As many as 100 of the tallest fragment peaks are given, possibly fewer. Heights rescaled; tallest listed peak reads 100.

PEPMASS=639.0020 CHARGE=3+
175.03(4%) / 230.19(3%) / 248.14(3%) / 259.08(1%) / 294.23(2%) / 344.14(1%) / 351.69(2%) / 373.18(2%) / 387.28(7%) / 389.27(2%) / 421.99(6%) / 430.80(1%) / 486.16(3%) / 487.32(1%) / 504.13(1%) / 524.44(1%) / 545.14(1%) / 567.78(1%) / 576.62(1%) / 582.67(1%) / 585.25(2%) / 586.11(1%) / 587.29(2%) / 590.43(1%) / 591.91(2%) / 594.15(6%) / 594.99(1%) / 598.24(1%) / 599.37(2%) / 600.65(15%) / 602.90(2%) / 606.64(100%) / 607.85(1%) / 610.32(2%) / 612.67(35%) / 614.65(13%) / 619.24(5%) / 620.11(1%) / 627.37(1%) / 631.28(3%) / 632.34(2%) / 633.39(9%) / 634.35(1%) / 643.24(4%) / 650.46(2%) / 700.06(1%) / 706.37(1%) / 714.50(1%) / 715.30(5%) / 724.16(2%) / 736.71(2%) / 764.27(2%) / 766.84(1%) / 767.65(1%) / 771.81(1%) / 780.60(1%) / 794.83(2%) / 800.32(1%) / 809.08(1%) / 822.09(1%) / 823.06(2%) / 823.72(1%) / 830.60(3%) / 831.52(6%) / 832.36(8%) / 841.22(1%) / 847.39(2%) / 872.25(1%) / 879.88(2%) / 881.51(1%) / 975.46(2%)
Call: [+229.1629]-K[+229.1629]GES[+79.9663]QTDIEITR
Confidence: very strong, 98%
Calculated monoisotopic mass: 1913.9865 Da; Explained intensity: 43%; Backbone bonds with an ion: 4 of 11; Protein: T-complex protein 1 subunit gamma (CCT3, P49368); Taxon: Homo sapiens; Order taken from the database: K1-E3, S4-D7, I8-E9, I10-T11
Peak annotations: 175.03 y1; 389.27 y3; 631.28 y5; 387.28 b3(2+); 421.99 b4-H3PO4(2+); 594.15 b7-H3PO4(2+); 715.30 b9-H3PO4(2+); 606.64 p-H3PO4(3+); 632.34 y5 isotope

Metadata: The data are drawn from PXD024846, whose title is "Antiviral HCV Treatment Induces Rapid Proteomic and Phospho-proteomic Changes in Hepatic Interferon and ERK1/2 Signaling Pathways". This sample is of Homo sapiens origin. Experimental condition: material: liver biopsy; clinical group: chronic hepatitis C virus infection; treatment: before and after direct-acting antiviral therapy mixed in TMT plex. Recorded on Orbitrap Fusion. The fragment scans are low resolution (about ±0.5 m/z).